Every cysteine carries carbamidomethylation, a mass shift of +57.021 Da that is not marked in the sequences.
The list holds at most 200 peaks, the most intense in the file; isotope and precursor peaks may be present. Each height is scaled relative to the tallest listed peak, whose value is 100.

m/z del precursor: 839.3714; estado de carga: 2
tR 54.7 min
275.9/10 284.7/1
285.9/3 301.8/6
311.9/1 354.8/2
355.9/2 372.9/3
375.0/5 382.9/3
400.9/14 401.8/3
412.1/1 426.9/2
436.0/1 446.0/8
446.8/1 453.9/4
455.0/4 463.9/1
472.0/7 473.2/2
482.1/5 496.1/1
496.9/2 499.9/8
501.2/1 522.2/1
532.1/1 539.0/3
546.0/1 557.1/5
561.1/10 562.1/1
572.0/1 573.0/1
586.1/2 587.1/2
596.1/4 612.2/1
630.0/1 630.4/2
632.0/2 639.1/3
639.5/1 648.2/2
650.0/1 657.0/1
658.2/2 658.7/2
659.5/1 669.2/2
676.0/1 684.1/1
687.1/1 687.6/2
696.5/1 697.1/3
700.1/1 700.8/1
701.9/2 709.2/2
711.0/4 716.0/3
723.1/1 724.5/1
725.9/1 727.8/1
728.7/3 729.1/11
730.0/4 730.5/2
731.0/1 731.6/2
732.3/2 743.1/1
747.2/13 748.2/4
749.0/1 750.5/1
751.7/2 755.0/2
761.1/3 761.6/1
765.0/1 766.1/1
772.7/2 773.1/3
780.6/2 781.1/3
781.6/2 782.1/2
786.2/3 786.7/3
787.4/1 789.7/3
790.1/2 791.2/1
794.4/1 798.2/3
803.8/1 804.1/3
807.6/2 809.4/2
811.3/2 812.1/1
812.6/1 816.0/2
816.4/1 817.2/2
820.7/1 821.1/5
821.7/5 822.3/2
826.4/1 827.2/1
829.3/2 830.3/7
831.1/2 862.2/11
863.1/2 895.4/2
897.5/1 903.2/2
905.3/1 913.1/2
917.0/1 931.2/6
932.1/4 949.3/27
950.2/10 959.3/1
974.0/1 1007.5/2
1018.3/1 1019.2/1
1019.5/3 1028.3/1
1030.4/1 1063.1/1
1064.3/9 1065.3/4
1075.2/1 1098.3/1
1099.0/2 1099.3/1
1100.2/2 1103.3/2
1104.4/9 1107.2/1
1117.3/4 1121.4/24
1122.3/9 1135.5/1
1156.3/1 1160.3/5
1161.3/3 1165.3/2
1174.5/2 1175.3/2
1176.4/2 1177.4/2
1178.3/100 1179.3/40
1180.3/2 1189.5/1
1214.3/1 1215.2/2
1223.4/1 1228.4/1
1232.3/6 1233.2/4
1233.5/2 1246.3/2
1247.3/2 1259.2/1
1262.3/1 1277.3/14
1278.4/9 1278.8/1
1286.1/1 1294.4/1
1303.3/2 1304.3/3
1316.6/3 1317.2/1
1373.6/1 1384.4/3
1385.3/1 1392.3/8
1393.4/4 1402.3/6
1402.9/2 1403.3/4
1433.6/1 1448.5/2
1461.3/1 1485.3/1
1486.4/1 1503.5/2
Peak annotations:
y2 275.9
b3 285.9
a4 372.9
y3 375.0
b4-18 382.9
b4 400.9
b4 isotope 401.8
y4 446.0
y4 isotope 446.8
a5 472.0
b5-18 482.1
b6-18 539.0
b6 557.1
y5 561.1
y5 isotope 562.1
a7 586.1
b7-18 596.1
y12^2+ 639.1
b8-18 711.0
b8 729.1
b8 isotope 730.0
y6 747.2
y6 isotope 748.2
y14^2+ 761.1
y15^2+ 789.7
b9-18 798.2
y7 862.2
y7 isotope 863.1
a10 903.2
b10-18 913.1
y8 949.3
y8 isotope 950.2
y9 1064.3
y9 isotope 1065.3
y10-17 1104.4
b11 1117.3
y10 1121.4
y10 isotope 1122.3
y11-18 1160.3
y11 1178.3
y11 isotope 1179.3
b12 1232.3
b12 isotope 1233.2
y12 1277.3
y12 isotope 1278.4
b13 1303.3
b14-18 1384.4
b14-18 isotope 1385.3
y13 1392.3
y13 isotope 1393.4
Candidates:
  VGEDVGGDSDWDAVTR	99%
Formula: C69H104N20O29
Calculated mass: 1676.7278 Da
Intensity explained: 61%
Cleavages seen: 14 of 15
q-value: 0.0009
Neutral mass: 1676.728 Da
Termini: one end was not made by the enzyme
Stretches of unproven order: T15-R16

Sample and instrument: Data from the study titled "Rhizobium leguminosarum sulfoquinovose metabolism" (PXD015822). The biological material was derived from Rhizobium cf. leguminosarum. The sample: material: whole cell lysate; treatment: sulfoquinovose. The digesting enzyme was trypsin. These are CID spectra acquired on LTQ Orbitrap Elite. Fragment m/z values are accurate only to about 0.5.